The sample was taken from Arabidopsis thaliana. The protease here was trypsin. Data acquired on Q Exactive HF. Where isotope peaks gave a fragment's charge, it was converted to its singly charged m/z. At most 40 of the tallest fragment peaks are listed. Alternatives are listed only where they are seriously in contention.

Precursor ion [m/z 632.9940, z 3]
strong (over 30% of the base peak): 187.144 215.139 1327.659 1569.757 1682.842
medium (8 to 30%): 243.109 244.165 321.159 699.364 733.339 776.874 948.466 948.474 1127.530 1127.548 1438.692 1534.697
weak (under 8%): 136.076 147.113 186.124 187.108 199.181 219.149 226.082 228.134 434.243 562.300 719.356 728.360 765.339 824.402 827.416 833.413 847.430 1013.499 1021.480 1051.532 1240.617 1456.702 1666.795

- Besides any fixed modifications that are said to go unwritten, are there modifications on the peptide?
  Yes. Modification list: propionamide on C14.

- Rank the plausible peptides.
    TLINQSLNWQHQLC(pam)K (confidence 90%)

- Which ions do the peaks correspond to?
  147.113 y1; 321.159 y2; 434.243 y3; 562.300 y4; 699.364 y5; 827.416 y6; 1013.499 y7; 1127.548 y8; 1240.617 y9; 1327.659 y10; 728.360 y11++; 1569.757 y12; 1682.842 y13; 215.139 b2; 1438.692 y11-NH3; 719.356 y11-H2O++; 776.874 y12-NH3++; 833.413 y13-NH3++; 187.144 a2; 228.134 int. IN; 243.109 int. NQ